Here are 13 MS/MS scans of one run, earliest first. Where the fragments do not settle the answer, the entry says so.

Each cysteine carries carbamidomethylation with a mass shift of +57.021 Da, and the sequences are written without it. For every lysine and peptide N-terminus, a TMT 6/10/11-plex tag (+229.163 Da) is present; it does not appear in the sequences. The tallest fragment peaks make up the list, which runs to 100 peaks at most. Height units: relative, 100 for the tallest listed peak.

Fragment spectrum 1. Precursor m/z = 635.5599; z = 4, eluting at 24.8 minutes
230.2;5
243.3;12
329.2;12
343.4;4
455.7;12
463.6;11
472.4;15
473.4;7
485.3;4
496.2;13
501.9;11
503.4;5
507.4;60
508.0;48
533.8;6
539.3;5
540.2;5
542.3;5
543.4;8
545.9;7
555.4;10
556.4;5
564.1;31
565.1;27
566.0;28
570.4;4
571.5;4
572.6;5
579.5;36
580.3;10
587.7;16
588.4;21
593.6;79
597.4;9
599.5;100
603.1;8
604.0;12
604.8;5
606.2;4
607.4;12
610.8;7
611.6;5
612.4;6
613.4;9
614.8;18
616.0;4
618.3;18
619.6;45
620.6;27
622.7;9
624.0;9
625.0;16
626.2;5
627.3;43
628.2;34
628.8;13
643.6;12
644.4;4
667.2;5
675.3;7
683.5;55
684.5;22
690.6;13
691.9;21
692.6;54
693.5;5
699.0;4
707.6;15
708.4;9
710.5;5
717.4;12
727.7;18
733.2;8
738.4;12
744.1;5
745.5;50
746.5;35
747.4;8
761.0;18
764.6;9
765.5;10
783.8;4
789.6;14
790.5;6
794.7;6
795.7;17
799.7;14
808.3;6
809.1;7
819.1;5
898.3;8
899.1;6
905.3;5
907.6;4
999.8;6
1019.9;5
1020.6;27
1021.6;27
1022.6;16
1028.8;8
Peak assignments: 745.5 [b_5]; 579.5 [b_8++]; 564.1 [y_10++]; 1020.6 [b_7]; 727.7 [y_6]; 472.4 [b_2]; 707.6 [b_10++]; 643.6 [b_9++]; 329.2 [y_3]; 463.6 [y_8++]; 597.4 [y_5-NH3]; 764.6 [b_11++]; 543.4 [b_3]; 343.4 [b_1]; 485.3 [y_4]
Possible peptides:
  LEASDCDHQQNSPTLERPGR	very high
Monoisotopic mass: 2538.2084 Da
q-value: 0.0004
Species: Homo sapiens
Precursor neutral mass: 2538.210 Da

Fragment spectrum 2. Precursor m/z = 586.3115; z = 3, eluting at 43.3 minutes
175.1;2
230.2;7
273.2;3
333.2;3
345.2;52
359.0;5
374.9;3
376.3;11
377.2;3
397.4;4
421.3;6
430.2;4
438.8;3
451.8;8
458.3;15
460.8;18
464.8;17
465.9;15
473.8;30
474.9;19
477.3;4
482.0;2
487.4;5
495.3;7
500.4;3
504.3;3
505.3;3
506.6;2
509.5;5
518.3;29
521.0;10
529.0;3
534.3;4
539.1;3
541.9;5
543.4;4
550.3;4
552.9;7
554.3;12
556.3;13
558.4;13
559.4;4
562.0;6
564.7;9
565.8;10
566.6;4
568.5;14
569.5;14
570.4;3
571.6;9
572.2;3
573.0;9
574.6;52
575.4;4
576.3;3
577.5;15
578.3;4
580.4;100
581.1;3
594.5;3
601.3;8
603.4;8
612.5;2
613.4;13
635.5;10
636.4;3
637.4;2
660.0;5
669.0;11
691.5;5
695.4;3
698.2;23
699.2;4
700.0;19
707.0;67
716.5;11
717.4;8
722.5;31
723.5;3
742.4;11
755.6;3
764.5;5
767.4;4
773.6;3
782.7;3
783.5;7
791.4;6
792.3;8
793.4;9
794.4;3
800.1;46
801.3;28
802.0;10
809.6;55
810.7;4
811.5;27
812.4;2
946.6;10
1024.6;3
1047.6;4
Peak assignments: 580.4 [p-H2O+++]; 707.0 [y_13++]; 809.6 [y_7]; 345.2 [b_1]; 722.5 [y_6]; 473.8 [y_8++]; 518.3 [b_8++]; 811.5 [b_6]; 464.8 [y_8-H2O++]; 613.4 [b_4]; 556.3 [b_3]; 742.4 [b_12++]; 669.0 [b_11++]; 635.5 [y_5]; 946.6 [y_8]; 793.4 [b_6-H2O]; 573.0 [y_10++]; 601.3 [y_11++]; 421.3 [y_3]; 1047.6 [y_9]; 810.7 [y_7 13C]; 636.4 [y_5 13C]; 723.5 [y_6 13C]; 794.4 [b_6-H2O 13C]; 175.1 [y_1]; 812.4 [b_6 13C]; 612.5 [b_10++]
Possible peptides:
  DPNGPTHSSTLFVR	very high
Monoisotopic mass: 1755.9107 Da
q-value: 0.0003
Species: Homo sapiens
Precursor neutral mass: 1755.913 Da

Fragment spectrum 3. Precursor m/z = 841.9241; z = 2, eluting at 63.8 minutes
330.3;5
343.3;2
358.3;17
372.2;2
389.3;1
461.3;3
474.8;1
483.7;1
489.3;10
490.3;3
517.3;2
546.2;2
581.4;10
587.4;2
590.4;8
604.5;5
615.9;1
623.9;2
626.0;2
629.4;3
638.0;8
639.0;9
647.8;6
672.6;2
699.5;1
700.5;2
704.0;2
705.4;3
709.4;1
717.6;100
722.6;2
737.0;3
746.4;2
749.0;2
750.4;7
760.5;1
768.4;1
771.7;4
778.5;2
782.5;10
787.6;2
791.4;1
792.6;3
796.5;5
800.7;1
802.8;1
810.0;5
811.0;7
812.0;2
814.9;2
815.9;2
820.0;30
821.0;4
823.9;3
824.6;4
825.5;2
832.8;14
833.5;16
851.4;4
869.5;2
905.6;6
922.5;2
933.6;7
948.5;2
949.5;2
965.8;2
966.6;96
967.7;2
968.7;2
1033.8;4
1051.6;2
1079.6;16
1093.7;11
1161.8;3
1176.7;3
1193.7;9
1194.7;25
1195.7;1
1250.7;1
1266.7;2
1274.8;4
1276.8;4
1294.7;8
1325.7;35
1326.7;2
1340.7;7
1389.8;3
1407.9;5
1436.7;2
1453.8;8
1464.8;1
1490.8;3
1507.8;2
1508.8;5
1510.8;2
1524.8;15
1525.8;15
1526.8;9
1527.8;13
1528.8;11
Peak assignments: 717.6 [y_6]; 966.6 [b_6]; 1325.7 [y_11]; 1194.7 [y_10]; 358.3 [b_1]; 833.5 [b_5-H2O]; 1079.6 [b_7]; 832.8 [p-H2O++]; 1093.7 [y_9]; 489.3 [b_2]; 1193.7 [b_8]; 590.4 [b_3]; 1294.7 [b_9]; 933.6 [y_8]; 750.4 [b_4]; 1508.8 [b_11]; 330.3 [a_1]; 1407.9 [b_10]; 604.5 [y_5]; 851.4 [b_5]; 1276.8 [b_9-H2O]; 1389.8 [b_10-H2O]; 1490.8 [b_11-H2O]; 948.5 [b_6-H2O]; 967.7 [b_6 13C]; 587.4 [y_5-NH3]; 722.6 [a_4]; 1326.7 [y_11 13C]; 1195.7 [y_10 13C]
Possible peptides:
  QMTCTDINTLTR	very high
Monoisotopic mass: 1681.8330 Da
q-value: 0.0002
Species: Homo sapiens
Precursor neutral mass: 1681.834 Da

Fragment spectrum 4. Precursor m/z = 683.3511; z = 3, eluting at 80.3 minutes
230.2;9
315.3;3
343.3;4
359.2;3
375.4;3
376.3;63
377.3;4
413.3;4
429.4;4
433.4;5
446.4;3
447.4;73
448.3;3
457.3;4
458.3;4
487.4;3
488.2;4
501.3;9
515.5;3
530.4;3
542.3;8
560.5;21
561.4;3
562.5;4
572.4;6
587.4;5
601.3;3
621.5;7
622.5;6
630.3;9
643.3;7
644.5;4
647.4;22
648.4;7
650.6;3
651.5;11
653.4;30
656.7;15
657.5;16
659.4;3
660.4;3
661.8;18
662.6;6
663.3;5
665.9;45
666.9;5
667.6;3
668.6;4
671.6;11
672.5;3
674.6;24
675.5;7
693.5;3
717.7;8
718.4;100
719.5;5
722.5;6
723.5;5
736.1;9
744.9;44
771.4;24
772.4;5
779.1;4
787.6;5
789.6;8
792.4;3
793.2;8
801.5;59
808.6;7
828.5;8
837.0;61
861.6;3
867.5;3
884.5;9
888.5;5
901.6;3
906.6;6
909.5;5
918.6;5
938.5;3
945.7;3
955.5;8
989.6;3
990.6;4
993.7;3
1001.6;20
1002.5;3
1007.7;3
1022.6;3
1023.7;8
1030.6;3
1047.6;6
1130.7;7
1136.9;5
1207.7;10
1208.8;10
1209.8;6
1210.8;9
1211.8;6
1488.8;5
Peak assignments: 447.4 [y_2]; 376.3 [y_1]; 837.0 [b_15++]; 801.5 [b_14++]; 744.9 [b_13++]; 771.4 [y_5-H2O]; 560.5 [y_3]; 1001.6 [b_9]; 657.5 [y_4-H2O]; 501.3 [b_9++]; 230.2 [b_3++]; 630.3 [b_11++]; 736.1 [b_13-H2O++]; 789.6 [y_5]; 1130.7 [b_10]; 1047.6 [y_7]; 587.4 [b_5]; 888.5 [b_8]; 918.6 [y_6]; 772.4 [y_5-H2O 13C]; 1488.8 [b_13]; 377.3 [y_1 13C]; 429.4 [y_2-H2O]; 448.3 [y_2 13C]; 1030.6 [y_7-NH3]; 530.4 [b_4]; 1002.5 [b_9 13C]; 561.4 [y_3 13C]
Possible peptides:
  GGDAGM[Oxidation]PGIEENDLAK	moderate
  GGDAGMP[Oxidation]GIEENDLAK	very low
Species: Homo sapiens
Precursor neutral mass: 2047.031 Da

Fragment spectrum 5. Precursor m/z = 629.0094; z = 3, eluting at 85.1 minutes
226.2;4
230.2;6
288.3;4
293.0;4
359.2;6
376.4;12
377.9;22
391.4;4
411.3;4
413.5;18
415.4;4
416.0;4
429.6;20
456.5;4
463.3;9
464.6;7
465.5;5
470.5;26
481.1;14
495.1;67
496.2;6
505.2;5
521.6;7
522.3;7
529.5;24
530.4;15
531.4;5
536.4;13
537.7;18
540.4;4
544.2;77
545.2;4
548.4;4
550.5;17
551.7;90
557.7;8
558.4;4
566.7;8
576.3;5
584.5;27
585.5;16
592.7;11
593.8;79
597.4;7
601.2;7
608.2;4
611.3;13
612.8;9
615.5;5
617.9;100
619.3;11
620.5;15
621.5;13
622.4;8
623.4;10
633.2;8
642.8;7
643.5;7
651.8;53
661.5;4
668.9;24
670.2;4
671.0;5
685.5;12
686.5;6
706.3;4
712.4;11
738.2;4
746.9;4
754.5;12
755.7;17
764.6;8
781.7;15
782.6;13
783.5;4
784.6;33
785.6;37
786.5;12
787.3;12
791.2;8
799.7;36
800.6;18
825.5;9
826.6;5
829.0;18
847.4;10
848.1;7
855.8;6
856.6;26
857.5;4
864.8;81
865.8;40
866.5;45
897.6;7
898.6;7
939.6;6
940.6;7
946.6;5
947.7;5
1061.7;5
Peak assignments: 544.2 [b_8++]; 651.8 [b_10++]; 799.7 [b_13++ or y_7]; 584.5 [y_5]; 529.5 [b_3]; 685.5 [y_6]; 754.5 [b_5]; 623.4 [p-H2O+++]; 825.5 [b_6]; 566.7 [y_10++]; 939.6 [b_7]; 686.5 [y_6 13C]; 826.6 [b_6 13C]; 946.6 [y_8]; 288.3 [y_2]
Possible peptides:
  VAEPQANFNTPQALR	very high
Monoisotopic mass: 1884.0057 Da
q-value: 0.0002
Species: Homo sapiens
Precursor neutral mass: 1884.006 Da

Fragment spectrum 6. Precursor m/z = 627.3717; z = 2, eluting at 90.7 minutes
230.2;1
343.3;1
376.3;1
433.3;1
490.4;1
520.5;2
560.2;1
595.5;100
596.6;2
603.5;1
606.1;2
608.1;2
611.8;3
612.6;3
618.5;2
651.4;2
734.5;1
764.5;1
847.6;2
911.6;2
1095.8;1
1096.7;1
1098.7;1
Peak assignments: 618.5 [p-H2O++]; 376.3 [y_1]; 490.4 [b_2]; 603.5 [b_3]; 433.3 [y_2]; 734.5 [b_4]
Possible peptides:
  LM[Oxidation]LMSGK	high
Monoisotopic mass: 1252.7289 Da
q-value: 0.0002
Species: Homo sapiens
Precursor neutral mass: 1252.729 Da

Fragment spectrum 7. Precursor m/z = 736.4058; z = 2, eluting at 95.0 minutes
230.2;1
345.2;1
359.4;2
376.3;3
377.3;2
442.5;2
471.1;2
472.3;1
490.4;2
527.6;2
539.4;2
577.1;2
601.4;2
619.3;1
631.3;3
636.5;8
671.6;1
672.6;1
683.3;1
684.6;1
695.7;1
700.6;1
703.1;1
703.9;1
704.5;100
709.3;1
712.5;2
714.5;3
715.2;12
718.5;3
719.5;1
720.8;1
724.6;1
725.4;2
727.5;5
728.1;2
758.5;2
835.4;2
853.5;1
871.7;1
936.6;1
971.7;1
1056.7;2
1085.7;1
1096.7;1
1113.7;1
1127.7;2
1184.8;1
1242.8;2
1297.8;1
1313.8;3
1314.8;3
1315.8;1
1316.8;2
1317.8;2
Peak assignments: 727.5 [p-H2O++]; 376.3 [y_1]; 539.4 [y_2]; 601.4 [b_3-H2O]
Possible peptides:
  ELM[Oxidation]QWYK	high
Monoisotopic mass: 1470.7947 Da
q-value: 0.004
Species: Homo sapiens
Precursor neutral mass: 1470.797 Da

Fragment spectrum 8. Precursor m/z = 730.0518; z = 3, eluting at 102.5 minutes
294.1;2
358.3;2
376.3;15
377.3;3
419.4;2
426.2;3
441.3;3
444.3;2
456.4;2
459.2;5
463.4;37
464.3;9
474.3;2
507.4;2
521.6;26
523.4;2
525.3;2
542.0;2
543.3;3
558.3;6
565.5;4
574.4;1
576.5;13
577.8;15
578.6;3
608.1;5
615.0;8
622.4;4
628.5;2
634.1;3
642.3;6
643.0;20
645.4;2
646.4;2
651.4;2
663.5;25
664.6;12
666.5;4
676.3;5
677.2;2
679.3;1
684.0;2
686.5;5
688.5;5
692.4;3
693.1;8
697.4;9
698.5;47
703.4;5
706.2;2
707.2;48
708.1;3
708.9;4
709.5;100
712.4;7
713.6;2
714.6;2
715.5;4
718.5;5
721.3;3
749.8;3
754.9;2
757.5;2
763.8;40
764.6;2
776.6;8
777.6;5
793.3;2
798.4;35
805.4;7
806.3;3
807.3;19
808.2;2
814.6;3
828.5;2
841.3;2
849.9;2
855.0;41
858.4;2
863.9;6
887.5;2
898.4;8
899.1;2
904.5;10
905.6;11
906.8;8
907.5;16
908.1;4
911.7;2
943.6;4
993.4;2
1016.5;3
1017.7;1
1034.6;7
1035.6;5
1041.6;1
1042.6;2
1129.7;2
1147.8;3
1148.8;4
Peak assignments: 707.2 [b_10++]; 763.8 [b_11++]; 463.4 [y_2]; 521.6 [b_7++]; 663.5 [y_4]; 643.0 [y_9++]; 807.3 [b_12++]; 577.8 [b_8++]; 376.3 [y_1]; 576.5 [y_3]; 664.6 [y_4 13C]; 905.6 [y_6]; 904.5 [b_6]; 464.3 [y_2 13C]; 906.8 [y_6 13C]; 776.6 [y_5]; 805.4 [b_5]; 1034.6 [y_7]; 777.6 [y_5 13C]; 1035.6 [y_7 13C]; 814.6 [y_12++]; 1147.8 [y_8]; 377.3 [y_1 13C]; 806.3 [b_5 13C]; 1041.6 [b_7]
Possible peptides:
  EDSDEVHLEELSLSK	very high
Monoisotopic mass: 2187.1313 Da
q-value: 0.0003
Species: Homo sapiens
Precursor neutral mass: 2187.134 Da

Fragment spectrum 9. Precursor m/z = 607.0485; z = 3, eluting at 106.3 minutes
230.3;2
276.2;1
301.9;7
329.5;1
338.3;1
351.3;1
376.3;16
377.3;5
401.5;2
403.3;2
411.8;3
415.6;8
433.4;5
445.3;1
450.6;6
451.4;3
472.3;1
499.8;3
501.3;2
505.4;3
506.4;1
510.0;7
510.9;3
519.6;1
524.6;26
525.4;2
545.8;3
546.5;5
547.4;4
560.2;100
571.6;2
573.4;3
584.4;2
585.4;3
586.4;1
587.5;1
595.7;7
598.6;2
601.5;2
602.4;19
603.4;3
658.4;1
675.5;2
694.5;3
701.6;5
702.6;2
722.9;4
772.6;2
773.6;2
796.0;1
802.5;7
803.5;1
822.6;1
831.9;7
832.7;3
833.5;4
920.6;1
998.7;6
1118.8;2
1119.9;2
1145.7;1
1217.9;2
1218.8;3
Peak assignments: 560.2 [b_6++ or y_8++]; 524.6 [b_5++]; 602.4 [y_3]; 376.3 [y_1]; 415.6 [b_3++]; 301.9 [y_3++]; 377.3 [y_1 13C]; 701.6 [y_4]; 603.4 [y_3 13C]; 585.4 [y_3-NH3]; 505.4 [y_2]; 702.6 [y_4 13C]; 1217.9 [b_7]; 506.4 [y_2 13C]; 586.4 [y_3-NH3 13C]
Possible peptides:
  KLEAFAVPEK	very high
Monoisotopic mass: 1818.1224 Da
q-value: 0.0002
Species: Homo sapiens
Precursor neutral mass: 1818.124 Da

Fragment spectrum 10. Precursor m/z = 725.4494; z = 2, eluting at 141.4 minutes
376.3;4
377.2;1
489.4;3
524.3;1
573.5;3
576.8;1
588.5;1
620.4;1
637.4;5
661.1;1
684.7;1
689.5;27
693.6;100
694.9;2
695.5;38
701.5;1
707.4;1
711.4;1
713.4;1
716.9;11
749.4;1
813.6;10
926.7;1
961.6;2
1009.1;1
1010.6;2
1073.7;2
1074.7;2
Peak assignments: 813.6 [y_5]; 637.4 [b_3]; 376.3 [y_1]; 489.4 [y_2]; 961.6 [b_6]; 1073.7 [y_7]; 588.5 [y_3]
Possible peptides:
  M[Oxidation]FLPQVIK	high
Monoisotopic mass: 1448.8831 Da
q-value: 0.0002
Species: Homo sapiens
Precursor neutral mass: 1448.884 Da

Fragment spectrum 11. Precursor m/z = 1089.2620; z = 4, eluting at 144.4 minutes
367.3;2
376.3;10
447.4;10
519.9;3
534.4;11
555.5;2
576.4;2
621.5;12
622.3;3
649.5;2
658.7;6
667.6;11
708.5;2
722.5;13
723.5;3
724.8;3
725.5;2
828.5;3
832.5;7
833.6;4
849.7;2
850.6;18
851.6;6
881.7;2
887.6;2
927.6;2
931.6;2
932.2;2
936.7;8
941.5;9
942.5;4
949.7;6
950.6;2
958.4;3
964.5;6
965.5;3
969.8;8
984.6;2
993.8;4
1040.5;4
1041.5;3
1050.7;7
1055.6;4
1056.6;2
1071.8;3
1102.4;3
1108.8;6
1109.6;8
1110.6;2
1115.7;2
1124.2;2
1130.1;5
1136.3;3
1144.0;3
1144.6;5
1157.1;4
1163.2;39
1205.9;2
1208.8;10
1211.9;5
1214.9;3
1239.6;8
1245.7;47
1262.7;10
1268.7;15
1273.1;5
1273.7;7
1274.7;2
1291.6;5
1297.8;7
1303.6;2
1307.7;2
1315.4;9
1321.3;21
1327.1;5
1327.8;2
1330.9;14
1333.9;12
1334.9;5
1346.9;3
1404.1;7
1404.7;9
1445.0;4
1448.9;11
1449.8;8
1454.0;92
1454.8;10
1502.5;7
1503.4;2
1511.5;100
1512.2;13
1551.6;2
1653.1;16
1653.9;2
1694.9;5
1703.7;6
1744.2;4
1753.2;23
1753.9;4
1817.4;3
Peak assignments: 1511.5 [b_27++]; 1454.0 [b_26++]; 1753.2 [b_31++]; 850.6 [y_6]; 1653.1 [b_29++]; 1330.9 [b_24++]; 722.5 [y_5]; 1333.9 [y_10]; 621.5 [y_4]; 667.6 [y_10++]; 1448.9 [y_11]; 534.4 [y_3]; 376.3 [y_1]; 447.4 [y_2]; 1208.8 [b_22++]; 941.5 [b_7]; 1109.6 [b_9]; 1449.8 [y_11 13C]; 832.5 [y_6-H2O]; 1050.7 [y_8]; 1108.8 [b_20++]; 949.7 [y_7]; 851.6 [y_6 13C]; 1334.9 [y_10 13C]; 942.5 [b_7 13C]; 723.5 [y_5 13C]; 622.3 [y_4 13C]; 1110.6 [b_9 13C]; 950.6 [y_7 13C]; 576.4 [b_3]; 931.6 [y_7-H2O]; 1307.7 [b_11]
Possible peptides:
  ADCPPGNPAPTSNHGPDATEAEEDFVDPWTVQTSSAK	very high
Monoisotopic mass: 4353.0174 Da
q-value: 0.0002
Species: Homo sapiens
Precursor neutral mass: 4353.019 Da

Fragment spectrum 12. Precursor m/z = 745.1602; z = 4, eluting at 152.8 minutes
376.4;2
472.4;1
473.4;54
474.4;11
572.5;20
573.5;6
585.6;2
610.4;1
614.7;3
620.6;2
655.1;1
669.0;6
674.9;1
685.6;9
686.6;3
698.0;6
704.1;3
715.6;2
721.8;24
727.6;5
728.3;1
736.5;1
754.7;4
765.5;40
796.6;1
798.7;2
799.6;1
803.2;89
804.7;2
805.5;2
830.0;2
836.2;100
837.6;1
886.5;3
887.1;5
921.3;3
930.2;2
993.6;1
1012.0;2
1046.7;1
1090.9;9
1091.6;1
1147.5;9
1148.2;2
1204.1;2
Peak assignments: 473.4 [y_2]; 572.5 [y_3]; 474.4 [y_2 13C]; 1147.5 [b_17++]; 685.6 [y_4]; 1090.9 [b_16++]; 573.5 [y_3 13C]; 754.7 [b_10++]; 686.6 [y_4 13C]; 886.5 [b_12++]; 376.4 [y_1]; 798.7 [y_5]; 930.2 [b_13++]; 799.6 [y_5 13C]
Possible peptides:
  KLDDSCSGSVTYSYSALIVPK	very high
Monoisotopic mass: 2976.6087 Da
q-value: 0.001
Species: Homo sapiens
Precursor neutral mass: 2976.612 Da

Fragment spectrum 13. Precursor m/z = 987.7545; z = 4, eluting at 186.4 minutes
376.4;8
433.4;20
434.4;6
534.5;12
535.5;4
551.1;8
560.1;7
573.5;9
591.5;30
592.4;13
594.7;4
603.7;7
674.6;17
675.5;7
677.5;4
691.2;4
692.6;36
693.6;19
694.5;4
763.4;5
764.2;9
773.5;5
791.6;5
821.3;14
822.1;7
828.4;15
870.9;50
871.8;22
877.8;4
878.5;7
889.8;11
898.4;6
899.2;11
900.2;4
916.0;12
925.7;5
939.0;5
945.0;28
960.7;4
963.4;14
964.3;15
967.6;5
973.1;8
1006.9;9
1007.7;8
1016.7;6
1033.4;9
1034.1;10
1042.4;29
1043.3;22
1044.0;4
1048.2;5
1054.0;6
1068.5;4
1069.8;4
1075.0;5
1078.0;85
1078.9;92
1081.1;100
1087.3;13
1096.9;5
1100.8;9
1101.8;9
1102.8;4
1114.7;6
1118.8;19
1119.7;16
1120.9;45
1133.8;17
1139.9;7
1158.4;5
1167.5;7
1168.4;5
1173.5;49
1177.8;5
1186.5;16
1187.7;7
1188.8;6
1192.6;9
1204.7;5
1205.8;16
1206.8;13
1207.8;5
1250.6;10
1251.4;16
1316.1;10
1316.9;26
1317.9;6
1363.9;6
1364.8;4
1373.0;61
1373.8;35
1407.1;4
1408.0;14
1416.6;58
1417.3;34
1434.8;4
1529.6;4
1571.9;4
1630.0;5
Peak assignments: 1078.0 [b_19++]; 870.9 [b_14++]; 692.6 [y_5]; 591.5 [y_4]; 1042.4 [b_18++]; 433.4 [y_2]; 693.6 [y_5 13C]; 1118.8 [y_9]; 674.6 [y_5-H2O]; 1119.7 [y_9 13C]; 1205.8 [y_10]; 963.4 [b_16++]; 821.3 [b_13++]; 1206.8 [y_10 13C]; 592.4 [y_4 13C]; 534.5 [y_3]; 899.2 [b_15++]; 1316.1 [b_23++]; 1250.6 [b_22++]; 1101.8 [y_9-NH3]; 1100.8 [y_9-H2O]; 1006.9 [b_17++]; 573.5 [y_4-H2O]; 376.4 [y_1]; 560.1 [y_9++]; 434.4 [y_2 13C]; 773.5 [y_6-H2O]; 791.6 [y_6]; 1102.8 [y_9-NH3 13C]; 535.5 [y_3 13C]
Possible peptides:
  GISEDSHLESLQDVGQSAAPTFMISPETVTGTGK	very high
Monoisotopic mass: 3946.9876 Da
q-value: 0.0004
Species: Homo sapiens
Precursor neutral mass: 3946.989 Da

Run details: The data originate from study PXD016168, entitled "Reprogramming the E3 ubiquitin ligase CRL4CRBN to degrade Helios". Source species: Homo sapiens. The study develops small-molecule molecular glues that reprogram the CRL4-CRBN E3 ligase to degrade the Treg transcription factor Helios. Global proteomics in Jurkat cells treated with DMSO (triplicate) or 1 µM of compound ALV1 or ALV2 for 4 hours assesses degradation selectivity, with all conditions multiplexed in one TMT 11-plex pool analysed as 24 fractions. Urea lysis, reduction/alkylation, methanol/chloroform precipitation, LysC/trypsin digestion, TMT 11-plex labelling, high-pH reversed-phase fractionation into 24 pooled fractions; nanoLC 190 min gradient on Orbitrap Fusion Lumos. Sample conditions: run type: fraction series; strain: Jurkat; material: cells; health: T-cell acute lymphoblastic leukemia cell line; time: 4 hours; tmt channels: vehicle (DMSO) x3, ALV1 1 µM, ALV2 1 µM; fraction: 18. Proteins were digested with trypsin. Setup: Orbitrap Fusion Lumos, CID. The fragment scans are low resolution (about ±0.5 m/z).